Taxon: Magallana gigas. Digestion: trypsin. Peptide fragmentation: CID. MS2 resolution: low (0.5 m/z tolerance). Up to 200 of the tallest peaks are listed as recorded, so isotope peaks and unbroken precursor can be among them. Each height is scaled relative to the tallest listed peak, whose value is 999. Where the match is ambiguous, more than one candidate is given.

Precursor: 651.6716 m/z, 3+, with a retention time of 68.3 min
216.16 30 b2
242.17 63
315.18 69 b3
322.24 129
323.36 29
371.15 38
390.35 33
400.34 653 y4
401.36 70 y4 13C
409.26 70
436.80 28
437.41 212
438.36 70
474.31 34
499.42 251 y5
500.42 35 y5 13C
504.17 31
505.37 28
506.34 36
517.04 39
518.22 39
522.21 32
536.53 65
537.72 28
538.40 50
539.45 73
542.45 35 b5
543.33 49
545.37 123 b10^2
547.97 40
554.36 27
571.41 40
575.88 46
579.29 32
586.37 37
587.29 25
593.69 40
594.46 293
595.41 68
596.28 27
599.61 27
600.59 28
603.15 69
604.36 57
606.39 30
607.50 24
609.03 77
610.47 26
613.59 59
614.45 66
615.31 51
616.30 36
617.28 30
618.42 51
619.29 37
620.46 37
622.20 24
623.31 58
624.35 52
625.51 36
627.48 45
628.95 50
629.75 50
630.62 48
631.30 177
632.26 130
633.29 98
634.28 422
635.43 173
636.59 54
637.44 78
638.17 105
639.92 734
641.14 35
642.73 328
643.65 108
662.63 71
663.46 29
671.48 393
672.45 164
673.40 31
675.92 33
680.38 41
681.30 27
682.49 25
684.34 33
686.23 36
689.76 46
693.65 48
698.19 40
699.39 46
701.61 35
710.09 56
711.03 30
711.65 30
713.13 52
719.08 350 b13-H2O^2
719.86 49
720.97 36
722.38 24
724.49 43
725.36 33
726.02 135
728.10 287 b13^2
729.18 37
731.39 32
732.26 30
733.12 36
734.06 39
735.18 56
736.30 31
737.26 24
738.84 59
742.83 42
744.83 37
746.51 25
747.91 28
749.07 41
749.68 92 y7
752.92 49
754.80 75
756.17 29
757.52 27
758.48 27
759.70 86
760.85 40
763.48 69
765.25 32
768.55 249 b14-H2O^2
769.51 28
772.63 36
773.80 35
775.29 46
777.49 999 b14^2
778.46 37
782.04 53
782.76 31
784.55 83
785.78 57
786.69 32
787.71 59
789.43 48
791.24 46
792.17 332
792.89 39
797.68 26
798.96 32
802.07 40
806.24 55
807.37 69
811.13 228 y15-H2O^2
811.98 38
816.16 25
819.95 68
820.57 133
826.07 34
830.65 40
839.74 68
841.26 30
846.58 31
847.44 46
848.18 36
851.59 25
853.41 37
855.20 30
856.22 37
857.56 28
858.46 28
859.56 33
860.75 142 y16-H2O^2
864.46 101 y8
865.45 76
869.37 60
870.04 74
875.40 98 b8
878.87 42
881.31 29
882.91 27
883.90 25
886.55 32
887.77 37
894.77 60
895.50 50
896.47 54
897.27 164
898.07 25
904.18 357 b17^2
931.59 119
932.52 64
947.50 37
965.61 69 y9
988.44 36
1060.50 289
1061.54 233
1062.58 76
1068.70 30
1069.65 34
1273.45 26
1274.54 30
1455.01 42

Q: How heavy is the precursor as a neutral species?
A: 1951.993 Da, the result of (m/z minus 1.00728) times 3.

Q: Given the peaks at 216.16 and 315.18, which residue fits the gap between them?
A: Observed difference: 99.02. Matching residue: valine (V). Residue mass: 99.07.

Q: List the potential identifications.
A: NTVLNGEFLTDSYVPGVK
Confidence: secure

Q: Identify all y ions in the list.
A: y4, y5, y7, y8 and y9.

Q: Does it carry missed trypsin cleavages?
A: The peptide contains none.

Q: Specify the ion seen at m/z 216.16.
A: m/z 216.16 corresponds to b2, i.e. the first 2 residues (NT), charge 1+.